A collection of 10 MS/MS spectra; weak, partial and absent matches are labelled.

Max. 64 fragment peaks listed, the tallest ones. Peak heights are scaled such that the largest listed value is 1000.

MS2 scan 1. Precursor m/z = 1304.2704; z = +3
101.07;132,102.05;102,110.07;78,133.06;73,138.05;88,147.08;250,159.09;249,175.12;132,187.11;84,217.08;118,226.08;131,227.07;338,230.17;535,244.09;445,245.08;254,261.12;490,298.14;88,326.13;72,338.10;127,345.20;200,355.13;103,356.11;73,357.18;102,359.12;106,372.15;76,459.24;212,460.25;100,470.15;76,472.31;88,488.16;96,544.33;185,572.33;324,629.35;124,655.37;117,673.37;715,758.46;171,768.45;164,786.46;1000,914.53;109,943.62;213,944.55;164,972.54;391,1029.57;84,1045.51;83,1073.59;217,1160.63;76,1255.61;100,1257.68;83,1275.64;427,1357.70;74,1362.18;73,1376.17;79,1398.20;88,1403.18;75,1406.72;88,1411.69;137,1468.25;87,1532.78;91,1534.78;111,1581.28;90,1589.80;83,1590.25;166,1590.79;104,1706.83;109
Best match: [+229.1629]-DNLTLWTSDMQGDGEEQNK[+229.1629]EALQDVEDENQ via the M+1 peak, probability 0.90
Matched intensity: 68%
Neutral mass: 3909.789 Da (M+1 peak)
Order taken from the database: M10-E28
Assigned peaks:
101.07 Imm-Q
102.05 Imm-E
147.08 y1
159.09 Imm-W
217.08 ED-CO internal
227.07 ED-H2O internal
230.17 cleaved tag
244.09 y2-NH3
245.08 ED internal
261.12 y2
345.20 b1
357.18 LQD internal
359.12 DEN internal
372.15 y3-H2O
459.24 b2
488.16 y4-NH3
544.33 a3
572.33 b3
655.37 b4-H2O
673.37 b4
758.46 a5
768.45 b5-H2O
786.46 b5
944.55 a6
972.54 b6
1073.59 b7
1160.63 b8
1275.64 b9

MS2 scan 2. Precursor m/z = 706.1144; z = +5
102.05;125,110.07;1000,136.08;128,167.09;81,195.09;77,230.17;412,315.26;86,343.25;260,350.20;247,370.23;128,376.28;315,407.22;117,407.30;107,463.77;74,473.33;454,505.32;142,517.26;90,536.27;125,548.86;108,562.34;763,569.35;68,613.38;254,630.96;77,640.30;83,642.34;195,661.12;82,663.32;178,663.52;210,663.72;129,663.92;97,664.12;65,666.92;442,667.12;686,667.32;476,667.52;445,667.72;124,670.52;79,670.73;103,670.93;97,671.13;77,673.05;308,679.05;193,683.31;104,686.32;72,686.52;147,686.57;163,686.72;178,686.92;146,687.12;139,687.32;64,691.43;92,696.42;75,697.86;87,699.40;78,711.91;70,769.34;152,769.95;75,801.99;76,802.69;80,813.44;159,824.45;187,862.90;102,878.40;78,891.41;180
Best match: [+229.1629]-LPEEGGS[+79.9663]SRAEDS[+79.9663]SEGHEEEVLGGHGEK[+229.1629], probability 0.25; [+229.1629]-LPEEGGS[+79.9663]SRAEDSS[+79.9663]EGHEEEVLGGHGEK[+229.1629], probability 0.25; [+229.1629]-LPEEGGSS[+79.9663]RAEDS[+79.9663]SEGHEEEVLGGHGEK[+229.1629], probability 0.15; [+229.1629]-LPEEGGSS[+79.9663]RAEDSS[+79.9663]EGHEEEVLGGHGEK[+229.1629], probability 0.15; other, probability 0.20
Same sequence; the site is what is uncertain.
Neutral mass: 3525.536 Da
Assigned peaks, taking the likeliest candidate:
102.05 Imm-E
110.07 Imm-H
230.17 cleaved tag
315.26 a1
343.25 b1
350.20 y4²⁺
376.28 y1
407.22 y6²⁺
463.77 y7²⁺
505.32 y2
517.26 y12³⁺
536.27 y13³⁺
562.34 y3
569.35 b3
642.34 y10²⁺
686.52 p-H3PO4⁵⁺
686.72 p-H3PO4⁵⁺ isotope
686.92 p-H3PO4⁵⁺ 2nd isotope
687.12 p-H3PO4⁵⁺ 3rd isotope
697.86 y11-H2O²⁺
699.40 y4
769.34 b12²⁺
813.44 y6

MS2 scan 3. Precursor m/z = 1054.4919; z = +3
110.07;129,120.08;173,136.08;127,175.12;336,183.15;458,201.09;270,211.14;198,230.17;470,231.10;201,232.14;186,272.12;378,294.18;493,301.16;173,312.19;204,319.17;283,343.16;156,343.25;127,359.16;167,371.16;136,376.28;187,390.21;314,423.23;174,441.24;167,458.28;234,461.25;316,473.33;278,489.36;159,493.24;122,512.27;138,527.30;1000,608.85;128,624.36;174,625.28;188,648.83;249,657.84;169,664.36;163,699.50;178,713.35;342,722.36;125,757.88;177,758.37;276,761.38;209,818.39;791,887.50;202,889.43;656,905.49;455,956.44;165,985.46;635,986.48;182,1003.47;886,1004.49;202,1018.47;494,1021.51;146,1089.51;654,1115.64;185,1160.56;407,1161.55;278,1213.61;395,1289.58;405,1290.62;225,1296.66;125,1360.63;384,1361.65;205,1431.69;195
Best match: [+229.1629]-LDS[+79.9663]PPPSPITEASEAAEAAEAGNWAASGR, probability 0.99
Matched intensity: 67%
Neutral mass: 3160.454 Da
Order taken from the database: P4-S7, P8-I9, T10-A15, E17-A18, G22-W24
Assigned peaks:
175.12 y1
183.15 PI-CO internal
201.09 EA internal
211.14 PI internal
230.17 cleaved tag
231.10 TE internal
232.14 y2
272.12 EAA internal
294.18 PIT-H2O internal
301.16 y3-H2O
312.19 PIT internal
319.17 y3
343.16 AAEA internal
343.25 b1
359.16 ASEA internal
390.21 y4
441.24 PITE internal
458.28 b2
461.25 y5
512.27 PITEA internal
527.30 b3-H3PO4
624.36 b4-H3PO4
625.28 b3
818.39 y8
889.43 y9
905.49 b7-H3PO4
985.46 b7-H2O
1003.47 b7
1018.47 y10
1089.51 y11
1213.61 b9
1289.58 y13
1360.63 y14

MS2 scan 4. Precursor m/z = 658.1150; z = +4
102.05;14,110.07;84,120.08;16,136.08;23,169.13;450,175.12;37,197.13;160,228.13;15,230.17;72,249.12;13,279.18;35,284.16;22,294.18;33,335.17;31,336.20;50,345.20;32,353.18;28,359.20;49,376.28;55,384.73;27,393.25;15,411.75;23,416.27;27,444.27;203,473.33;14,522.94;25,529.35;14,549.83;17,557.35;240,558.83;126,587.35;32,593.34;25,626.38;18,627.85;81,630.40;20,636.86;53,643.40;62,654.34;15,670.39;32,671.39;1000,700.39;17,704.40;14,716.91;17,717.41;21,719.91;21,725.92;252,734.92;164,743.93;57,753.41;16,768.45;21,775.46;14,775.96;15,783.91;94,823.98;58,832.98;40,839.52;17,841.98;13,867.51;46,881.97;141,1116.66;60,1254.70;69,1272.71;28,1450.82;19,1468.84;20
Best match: [+229.1629]-DVLNPVPVPVSS[+79.9663]PTTTK[+229.1629]PSR, probability 0.98
Matched intensity: 73%
Neutral mass: 2628.431 Da
Order taken from the database: P7-V8, P9-S12, P13-K17, P18-S19
Assigned peaks:
169.13 PV-CO internal
175.12 y1
197.13 PV internal
228.13 LN internal
230.17 cleaved tag
284.16 PVS internal
294.18 PVP internal
345.20 b1
359.20 y3
393.25 PVPV internal
416.27 a2
444.27 b2
522.94 y12³⁺
529.35 a3
549.83 y8-H2O²⁺
557.35 b3
558.83 y8²⁺
593.34 y9-H3PO4²⁺
636.86 y10-H3PO4²⁺
643.40 a4
671.39 b4
734.92 y12-H3PO4²⁺
768.45 b5
783.91 y12²⁺
832.98 y14-H3PO4²⁺
839.52 a6
867.51 b6
881.97 y14²⁺
1116.66 y8
1272.71 y10-H3PO4
1468.84 y12-H3PO4

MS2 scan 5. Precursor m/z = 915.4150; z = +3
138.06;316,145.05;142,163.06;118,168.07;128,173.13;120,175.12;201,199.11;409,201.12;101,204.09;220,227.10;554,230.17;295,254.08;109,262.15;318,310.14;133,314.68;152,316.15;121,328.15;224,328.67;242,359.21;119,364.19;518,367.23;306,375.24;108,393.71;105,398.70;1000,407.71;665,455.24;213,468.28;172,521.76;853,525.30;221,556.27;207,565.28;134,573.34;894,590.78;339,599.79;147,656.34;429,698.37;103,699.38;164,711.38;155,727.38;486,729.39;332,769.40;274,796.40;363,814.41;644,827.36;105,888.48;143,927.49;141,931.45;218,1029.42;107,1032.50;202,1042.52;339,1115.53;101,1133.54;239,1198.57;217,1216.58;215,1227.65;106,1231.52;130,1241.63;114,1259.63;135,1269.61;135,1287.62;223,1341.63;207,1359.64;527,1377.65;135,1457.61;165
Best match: [+229.1629]-HTGMASIDSSAPETTSDSS[+79.9663]PTLSR, probability 0.80; [+229.1629]-HTGMASIDSSAPETTSDS[+79.9663]SPTLSR, probability 0.20
Same sequence; the site is what is uncertain.
Neutral mass: 2743.223 Da
Assigned peaks, taking the likeliest candidate:
173.13 SI-CO internal
175.12 y1
199.11 PT internal
201.12 SI internal
227.10 PE internal
230.17 cleaved tag
262.15 y2
310.14 PET-H2O internal
316.15 SID internal
328.15 PET internal
328.67 b4²⁺
364.19 b5²⁺
367.23 b1
375.24 y3
398.70 b6-H2O²⁺
407.71 b6²⁺
455.24 b7-H2O²⁺
468.28 b2
521.76 b8²⁺
525.30 b3
556.27 b9-H2O²⁺
565.28 b9²⁺
573.34 y5
599.79 b10-H2O²⁺
656.34 b4
699.38 a5
727.38 b5
729.39 y7-H3PO4
796.40 b6-H2O
814.41 b6
827.36 y7
927.49 b7
931.45 y9-H3PO4
1029.42 y9
1032.50 y10-H3PO4
1042.52 b8
1133.54 y11-H3PO4
1198.57 b10-H2O
1216.58 b10
1231.52 y11
1259.63 a11
1269.61 b11-H2O
1287.62 b11
1359.64 y13-H3PO4
1457.61 y13

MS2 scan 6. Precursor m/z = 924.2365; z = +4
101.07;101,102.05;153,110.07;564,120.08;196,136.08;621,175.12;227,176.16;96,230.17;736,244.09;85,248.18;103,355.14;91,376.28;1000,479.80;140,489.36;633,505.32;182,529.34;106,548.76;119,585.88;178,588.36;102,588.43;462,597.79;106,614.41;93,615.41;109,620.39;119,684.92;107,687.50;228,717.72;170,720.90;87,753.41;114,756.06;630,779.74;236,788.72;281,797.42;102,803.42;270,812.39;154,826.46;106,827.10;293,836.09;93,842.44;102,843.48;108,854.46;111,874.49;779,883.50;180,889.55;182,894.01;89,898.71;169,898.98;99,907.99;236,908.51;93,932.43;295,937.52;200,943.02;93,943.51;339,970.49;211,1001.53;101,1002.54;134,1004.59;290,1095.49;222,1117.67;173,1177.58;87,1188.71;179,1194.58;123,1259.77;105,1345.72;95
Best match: [+229.1629]-IK[+229.1629]EEVLS[+79.9663]ESETEAHQDAAALDSDVVIK[+229.1629], probability 0.90; [+229.1629]-IK[+229.1629]EEVLSES[+79.9663]ETEAHQDAAALDSDVVIK[+229.1629], probability 0.05
Same sequence; the site is what is uncertain.
Matched intensity: 45%
Neutral mass: 3692.917 Da
Order taken from the database: I1-E4, S7-D16, S22-D23
Assigned peaks, taking the likeliest candidate:
101.07 Imm-Q
102.05 Imm-E
110.07 Imm-H
230.17 cleaved tag
376.28 y1
479.80 b4²⁺
489.36 y2
529.34 b5²⁺
585.88 b6²⁺
588.43 y3
620.39 b7-H3PO4²⁺
684.92 b8-H3PO4²⁺
687.50 y4
788.72 b16³⁺
812.39 b17³⁺
889.55 y6
907.99 b12-H3PO4²⁺
943.51 b13-H3PO4²⁺
1004.59 y7
1117.67 y8
1188.71 y9

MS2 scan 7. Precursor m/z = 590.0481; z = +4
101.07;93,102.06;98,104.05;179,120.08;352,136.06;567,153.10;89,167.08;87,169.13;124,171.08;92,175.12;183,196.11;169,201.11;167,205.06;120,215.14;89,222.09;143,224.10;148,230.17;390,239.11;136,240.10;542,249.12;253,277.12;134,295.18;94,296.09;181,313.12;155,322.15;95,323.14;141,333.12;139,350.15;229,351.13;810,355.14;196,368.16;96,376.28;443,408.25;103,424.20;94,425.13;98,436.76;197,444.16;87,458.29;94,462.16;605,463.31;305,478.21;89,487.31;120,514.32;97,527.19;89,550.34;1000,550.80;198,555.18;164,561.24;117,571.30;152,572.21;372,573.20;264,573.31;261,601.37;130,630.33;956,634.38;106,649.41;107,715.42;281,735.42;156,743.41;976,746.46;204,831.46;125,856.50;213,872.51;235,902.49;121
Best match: [+229.1629]-EVDGLLTSDPMGS[+79.9663]PVSSK[+229.1629], probability 0.98
Matched intensity: 42%
Neutral mass: 2356.163 Da
Order taken from the database: E1-V2, T7-S13
Assigned peaks:
102.06 Imm-E
104.05 Imm-M
230.17 cleaved tag
376.28 y1
408.25 y6-H3PO4²⁺
436.76 y7-H3PO4²⁺
458.29 b2
463.31 y2
550.34 y3
550.80 y9-H3PO4²⁺
573.31 b3
630.33 b4
649.41 y4
715.42 a5
743.41 b5
746.46 y5
856.50 b6
872.51 y7-H3PO4

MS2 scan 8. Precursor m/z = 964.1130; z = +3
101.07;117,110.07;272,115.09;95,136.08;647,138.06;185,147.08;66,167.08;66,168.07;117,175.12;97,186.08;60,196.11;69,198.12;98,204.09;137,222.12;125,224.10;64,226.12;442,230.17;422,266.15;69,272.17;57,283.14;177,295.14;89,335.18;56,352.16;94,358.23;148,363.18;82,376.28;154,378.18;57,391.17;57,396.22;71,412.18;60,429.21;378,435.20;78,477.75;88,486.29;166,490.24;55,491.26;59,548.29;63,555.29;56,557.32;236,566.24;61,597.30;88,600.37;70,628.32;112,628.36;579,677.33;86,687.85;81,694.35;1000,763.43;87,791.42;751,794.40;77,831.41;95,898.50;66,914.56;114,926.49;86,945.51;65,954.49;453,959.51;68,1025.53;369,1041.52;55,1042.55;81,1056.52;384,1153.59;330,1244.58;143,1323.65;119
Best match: [+229.1629]-QQAAYYAQTS[+79.9663]PQGMPQHPPAPQGQ, probability 0.85; [+229.1629]-QQAAYYAQT[+79.9663]SPQGMPQHPPAPQGQ, probability 0.15
Same sequence; the site is what is uncertain.
Matched intensity: 75%
Neutral mass: 2889.317 Da
Order taken from the database: T9-Q12, G13-M14, P15-Q16, P19-A20, P21-G23
Assigned peaks, taking the likeliest candidate:
101.07 Imm-Q
110.07 Imm-H
136.08 Imm-Y
147.08 y1
198.12 PQ-CO internal
226.12 PQ internal
230.17 cleaved tag
266.15 PPA internal
283.14 PQG internal
358.23 b1
363.18 PQH internal
412.18 y4-NH3
429.21 y4
486.29 b2
491.26 PPAPQ internal
548.29 PPAPQG internal
557.32 b3
597.30 y6
628.32 PQHPPA internal
628.36 b4
677.33 y7-NH3
694.35 y7
763.43 a5
791.42 b5
831.41 y8
926.49 a6
954.49 b6
1025.53 b7
1056.52 y10
1153.59 b8
1244.58 y12
1323.65 b10-H3PO4

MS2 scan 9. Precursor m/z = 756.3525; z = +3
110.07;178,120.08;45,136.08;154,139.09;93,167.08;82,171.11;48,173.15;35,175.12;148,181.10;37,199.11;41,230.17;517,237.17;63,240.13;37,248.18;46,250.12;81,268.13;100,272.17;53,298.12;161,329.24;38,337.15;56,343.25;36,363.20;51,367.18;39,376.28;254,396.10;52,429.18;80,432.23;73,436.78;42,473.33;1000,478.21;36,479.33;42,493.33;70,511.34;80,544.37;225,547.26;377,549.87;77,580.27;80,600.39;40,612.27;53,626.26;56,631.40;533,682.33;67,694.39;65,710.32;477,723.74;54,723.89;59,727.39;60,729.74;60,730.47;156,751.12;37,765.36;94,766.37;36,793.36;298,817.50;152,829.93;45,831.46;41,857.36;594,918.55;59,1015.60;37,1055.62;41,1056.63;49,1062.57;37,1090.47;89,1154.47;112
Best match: [+229.1629]-SDDYM[+15.9949]PMS[+79.9663]PTSVSAPK[+229.1629], probability 0.99
Matched intensity: 66%
Neutral mass: 2266.036 Da
Order taken from the database: S1-D2, P6-S8
Assigned peaks:
136.08 Imm-Y
171.11 PT-CO internal
181.10 PT-H2O internal
199.11 PT internal
230.17 cleaved tag
237.17 y2²⁺
376.28 y1
396.10 PMS[+79.9663] internal
432.23 b2
473.33 y2
544.37 y3
547.26 b3
631.40 y4
682.33 a4
710.32 b4
730.47 y5
793.36 b5-CH4SO
817.50 y6
857.36 b5
918.55 y7
1015.60 y8
1154.47 b8-H3PO4

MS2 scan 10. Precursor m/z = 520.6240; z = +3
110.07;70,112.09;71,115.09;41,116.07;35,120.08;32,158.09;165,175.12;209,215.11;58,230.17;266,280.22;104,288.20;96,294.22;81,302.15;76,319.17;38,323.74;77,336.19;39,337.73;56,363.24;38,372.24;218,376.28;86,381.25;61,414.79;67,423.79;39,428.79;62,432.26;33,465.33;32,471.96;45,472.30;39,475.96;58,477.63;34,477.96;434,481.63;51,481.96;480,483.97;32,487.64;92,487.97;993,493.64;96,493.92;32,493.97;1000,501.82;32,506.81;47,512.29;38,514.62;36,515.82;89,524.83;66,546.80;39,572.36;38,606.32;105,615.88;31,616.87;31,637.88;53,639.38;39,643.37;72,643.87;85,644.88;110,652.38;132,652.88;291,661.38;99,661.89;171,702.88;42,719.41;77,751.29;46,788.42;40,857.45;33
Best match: [+229.1629]-K[+229.1629]SS[+79.9663]ISSISGR, probability 0.98
Matched intensity: 38%
Neutral mass: 1558.850 Da
Order taken from the database: S8-G9
Assigned peaks:
112.09 Imm-R-NH3
158.09 y1-NH3
175.12 y1
215.11 y2-NH3
230.17 cleaved tag
294.22 b1²⁺
302.15 y3-NH3
319.17 y3
337.73 b2²⁺
372.24 b3-H3PO4²⁺
428.79 b4-H3PO4²⁺
432.26 y4
472.30 b5-H3PO4²⁺
487.97 p-H3PO4³⁺
512.29 b5-H2O²⁺
514.62 p-H2O³⁺
515.82 b6-H3PO4²⁺
572.36 b7-H3PO4²⁺
606.32 y6
615.88 b8-H3PO4²⁺
719.41 y7
788.42 y8-H3PO4

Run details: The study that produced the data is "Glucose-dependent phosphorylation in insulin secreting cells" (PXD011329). Organism of origin: Rattus norvegicus. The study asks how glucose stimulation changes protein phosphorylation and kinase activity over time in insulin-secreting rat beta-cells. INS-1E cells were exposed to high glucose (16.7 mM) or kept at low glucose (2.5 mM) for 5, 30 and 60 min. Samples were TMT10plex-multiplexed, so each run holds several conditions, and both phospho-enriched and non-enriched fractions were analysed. Proteolysis was carried out with trypsin. Instrument for these spectra: LTQ Orbitrap Elite.